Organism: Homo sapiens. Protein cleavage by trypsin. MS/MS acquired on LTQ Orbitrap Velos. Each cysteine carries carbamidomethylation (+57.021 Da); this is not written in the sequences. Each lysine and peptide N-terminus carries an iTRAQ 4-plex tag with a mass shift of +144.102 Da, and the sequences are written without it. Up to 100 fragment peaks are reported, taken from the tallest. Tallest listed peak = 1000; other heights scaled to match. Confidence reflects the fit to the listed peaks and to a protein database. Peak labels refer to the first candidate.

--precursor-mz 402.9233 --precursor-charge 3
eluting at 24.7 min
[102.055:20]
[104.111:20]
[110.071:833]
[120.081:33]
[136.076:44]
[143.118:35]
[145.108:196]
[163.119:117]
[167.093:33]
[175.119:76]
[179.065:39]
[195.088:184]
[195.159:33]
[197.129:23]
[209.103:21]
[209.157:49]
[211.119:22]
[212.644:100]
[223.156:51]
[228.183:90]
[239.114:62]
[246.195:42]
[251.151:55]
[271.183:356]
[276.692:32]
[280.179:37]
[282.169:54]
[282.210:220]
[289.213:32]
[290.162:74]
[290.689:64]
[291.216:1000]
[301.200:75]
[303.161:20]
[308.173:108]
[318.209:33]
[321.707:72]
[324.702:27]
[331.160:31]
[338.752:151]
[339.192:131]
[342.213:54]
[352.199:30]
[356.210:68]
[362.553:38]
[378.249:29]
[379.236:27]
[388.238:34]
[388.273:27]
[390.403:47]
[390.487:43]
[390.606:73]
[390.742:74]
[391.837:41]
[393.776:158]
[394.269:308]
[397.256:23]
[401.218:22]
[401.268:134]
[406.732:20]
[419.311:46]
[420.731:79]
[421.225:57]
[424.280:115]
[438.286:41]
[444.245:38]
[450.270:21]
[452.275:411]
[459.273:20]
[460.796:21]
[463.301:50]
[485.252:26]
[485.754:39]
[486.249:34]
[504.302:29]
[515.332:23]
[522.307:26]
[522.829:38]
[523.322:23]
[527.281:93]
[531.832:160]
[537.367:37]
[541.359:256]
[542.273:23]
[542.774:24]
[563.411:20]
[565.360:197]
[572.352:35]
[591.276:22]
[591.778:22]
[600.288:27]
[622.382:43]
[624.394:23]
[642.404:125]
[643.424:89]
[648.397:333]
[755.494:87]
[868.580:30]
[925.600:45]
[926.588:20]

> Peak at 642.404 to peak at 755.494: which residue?
Taking the difference yields 113.090, in agreement with leucine or isoleucine (L/I), residue mass 113.084.

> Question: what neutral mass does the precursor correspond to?
1205.748 Da. Working: subtract the proton mass 1.00728 from the m/z, then multiply by 3.

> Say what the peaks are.
imm(H) at 110.071, cleaved tag at 145.108, TH-CO internal at 211.119, HL-CO internal at 223.156, TH internal at 239.114, HL internal at 251.151, y3++ at 271.183, b1 at 282.169, y1 at 291.216, y4++ at 321.707, b5-H2O++ at 324.702, b2 at 339.192, LTH internal at 352.199, y5++ at 378.249, a3 at 424.280, b3 at 452.275, y7++ at 463.301, a4 at 537.367, y3 at 541.359, b4 at 565.360, y4-H2O at 624.394, y4 at 642.404, b5-H2O at 648.397, y5 at 755.494, y6 at 868.580, y7 at 925.600

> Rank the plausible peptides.
HGILTHLK 99%

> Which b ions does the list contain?
b1, b2, b3 and b4.